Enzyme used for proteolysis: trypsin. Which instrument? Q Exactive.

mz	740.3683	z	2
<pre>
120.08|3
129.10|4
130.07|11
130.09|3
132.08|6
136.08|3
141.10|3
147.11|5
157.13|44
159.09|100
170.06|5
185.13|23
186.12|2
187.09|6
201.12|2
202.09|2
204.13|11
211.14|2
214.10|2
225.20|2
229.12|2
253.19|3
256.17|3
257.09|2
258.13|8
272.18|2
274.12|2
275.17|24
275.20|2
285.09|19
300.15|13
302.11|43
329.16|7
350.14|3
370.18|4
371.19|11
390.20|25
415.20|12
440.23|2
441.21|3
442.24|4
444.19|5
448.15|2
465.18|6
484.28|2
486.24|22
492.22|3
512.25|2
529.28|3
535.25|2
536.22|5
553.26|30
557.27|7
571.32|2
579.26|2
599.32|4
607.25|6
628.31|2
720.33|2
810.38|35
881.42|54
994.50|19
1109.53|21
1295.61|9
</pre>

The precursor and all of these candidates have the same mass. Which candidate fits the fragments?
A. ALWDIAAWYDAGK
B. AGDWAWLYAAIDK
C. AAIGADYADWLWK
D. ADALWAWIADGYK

Answer: A
How many b and y ions does each candidate match? 15 for A, 1 for B, 2 for C and 6 for D.

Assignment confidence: almost certain
Ion assignments: 147.11 is y1 +K; 204.13 is y2 +G; 275.17 is y3 +A; 390.20 is y4 +D; 553.26 is y5 +Y; 370.18 is y6^2 +W; 810.38 is y7 +A; 881.42 is y8 +A; 441.21 is y8^2; 994.50 is y9 +I; 1109.53 is y10 +D; 1295.61 is y11 +W; 185.13 is b2 +AL; 486.24 is b4 +WD; 599.32 is b5 +I; 129.10 is y1-H2O; 130.09 is y1-NH3; 186.12 is y2-H2O; 535.25 is y5-H2O; 157.13 is a2; 571.32 is a5; 201.12 is int(DI-CO); 229.12 is int(DI); 256.17 is int(IAA); 258.13 is int(AW); 274.12 is int(WD-CO); 300.15 is int(DIA); 302.11 is int(WD); 329.16 is int(AAW); 350.14 is int(YDA); 371.19 is int(DIAA); 415.20 is int(LWD); 465.18 is int(WYD); 536.22 is int(AWYD); 136.08 is imm. Y; 159.09 is imm. W